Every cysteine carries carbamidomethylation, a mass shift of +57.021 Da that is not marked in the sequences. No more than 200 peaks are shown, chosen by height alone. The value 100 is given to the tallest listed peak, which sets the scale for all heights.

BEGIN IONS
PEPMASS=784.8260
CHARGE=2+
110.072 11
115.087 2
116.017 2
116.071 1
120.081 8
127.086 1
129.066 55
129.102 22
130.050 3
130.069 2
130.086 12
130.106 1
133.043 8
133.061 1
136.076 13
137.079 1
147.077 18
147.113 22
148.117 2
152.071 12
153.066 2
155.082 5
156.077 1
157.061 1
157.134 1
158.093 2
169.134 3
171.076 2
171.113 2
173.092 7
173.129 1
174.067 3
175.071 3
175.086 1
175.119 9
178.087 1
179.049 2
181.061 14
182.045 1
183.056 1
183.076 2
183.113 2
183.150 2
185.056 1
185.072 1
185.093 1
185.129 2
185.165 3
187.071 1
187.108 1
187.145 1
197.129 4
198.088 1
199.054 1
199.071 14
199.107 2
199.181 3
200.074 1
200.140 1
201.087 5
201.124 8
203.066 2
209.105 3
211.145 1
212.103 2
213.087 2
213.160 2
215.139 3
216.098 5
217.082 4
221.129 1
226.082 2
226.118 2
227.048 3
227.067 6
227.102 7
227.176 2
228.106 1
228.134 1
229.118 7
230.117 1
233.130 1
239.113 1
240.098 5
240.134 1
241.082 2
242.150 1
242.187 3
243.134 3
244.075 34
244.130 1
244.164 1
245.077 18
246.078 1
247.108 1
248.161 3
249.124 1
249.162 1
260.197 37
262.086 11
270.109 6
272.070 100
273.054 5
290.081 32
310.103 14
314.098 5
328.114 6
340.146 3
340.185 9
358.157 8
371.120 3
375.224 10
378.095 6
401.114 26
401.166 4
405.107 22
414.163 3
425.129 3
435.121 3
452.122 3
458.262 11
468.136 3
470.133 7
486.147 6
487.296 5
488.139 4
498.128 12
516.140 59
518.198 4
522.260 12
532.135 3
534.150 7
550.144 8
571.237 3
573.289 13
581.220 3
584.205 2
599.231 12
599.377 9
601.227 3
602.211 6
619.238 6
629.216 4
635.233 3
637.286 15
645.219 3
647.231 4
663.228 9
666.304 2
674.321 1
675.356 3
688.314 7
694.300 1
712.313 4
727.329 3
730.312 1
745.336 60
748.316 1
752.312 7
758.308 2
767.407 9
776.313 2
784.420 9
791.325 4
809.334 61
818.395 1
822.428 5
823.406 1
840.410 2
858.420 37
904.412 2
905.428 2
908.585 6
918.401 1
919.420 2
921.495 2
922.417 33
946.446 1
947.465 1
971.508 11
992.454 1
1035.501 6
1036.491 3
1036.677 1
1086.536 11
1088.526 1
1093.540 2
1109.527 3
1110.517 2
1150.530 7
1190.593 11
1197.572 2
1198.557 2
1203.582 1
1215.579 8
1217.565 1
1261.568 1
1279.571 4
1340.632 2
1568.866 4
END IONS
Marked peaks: 129.102 is y1-H2O, 130.086 is y1-NH3, 133.043 is imm C(cam), 147.113 is y1, 148.117 is y1 M+1, 242.187 is y2-H2O, 260.197 is y2, 262.086 is a2, 272.070 is b2-H2O, 290.081 is b2, 375.224 is y3, 378.095 is internal DDM[Oxidation], 401.114 is b3-H2O, 401.166 is internal LGDD, 405.107 is internal CED, 435.121 is internal GDDM[Oxidation], 458.262 is y4-CH4SO, 516.140 is b4-H2O, 522.260 is y4, 534.150 is b4, 573.289 is y5-CH4SO, 619.238 is a5, 637.286 is y5, 647.231 is b5, 688.314 is y6-CH4SO, 745.336 is y7-CH4SO, 752.312 is y6, 776.313 is prec-NH3++, 791.325 is y7-H2O, 809.334 is y7, 858.420 is y8-CH4SO, 904.412 is y8-H2O, 922.417 is y8, 971.508 is y9-CH4SO, 1035.501 is y9, 1086.536 is y10-CH4SO, 1150.530 is y10, 1215.579 is y11-CH4SO, 1261.568 is y11-H2O, 1279.571 is y11
Candidate sequences:
  ECEDLLGDDM[Oxidation]DLK	confident
Modified residues: oxidation on M10
Monoisotopic mass: 1567.6382 Da
Precursor mass error: -0.5 ppm
Share of listed intensity explained: 52%
Bond coverage: 11 of 12
Order taken from the database: E1-C2

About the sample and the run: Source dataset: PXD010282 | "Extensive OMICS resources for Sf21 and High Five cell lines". The study covers Spodoptera frugiperda and Trichoplusia ni. Conditions of this sample: strain: Sf21; material: cells; extract: tryptic peptides, high pH reversed-phase prefractionated; method: MaxQuant Andromeda peak list, HCD FTMS. Protein cleavage by trypsin. These are deconvoluted peaks, so an ion of higher charge, the precursor included, can appear at its 1+ m/z.